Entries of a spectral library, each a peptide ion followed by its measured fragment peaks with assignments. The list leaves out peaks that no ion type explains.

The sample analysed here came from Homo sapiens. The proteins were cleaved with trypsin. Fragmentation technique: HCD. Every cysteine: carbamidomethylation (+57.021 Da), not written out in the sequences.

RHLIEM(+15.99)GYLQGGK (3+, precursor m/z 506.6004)
101.071; 100 immonium Q
102.055; 82 immonium E
110.071; 305 immonium H
129.102; 438 y1-H2O
130.086; 101 y1-NH3
136.076; 622 immonium Y
147.113; 270 y1
204.134; 202 y2
242.150; 207 int(LQ)
251.150; 200 int(HL)
261.155; 610 y3
277.141; 82 b2-NH3
294.167; 617 b2
368.127; 77 int(M(+15.99)GY)
371.203; 86 y4-H2O
372.188; 353 y4-NH3
379.256; 379 a3
389.214; 316 y4
407.251; 999 b3
427.221; 89 b7²⁺
492.340; 447 a4
502.298; 488 y5
520.335; 349 b4
621.384; 92 a5
649.379; 320 b5
665.362; 66 y6
722.383; 530 y7
805.421; 163 y8-CH4SO
853.436; 86 b7
934.462; 63 y9-CH4SO
Probability: 99%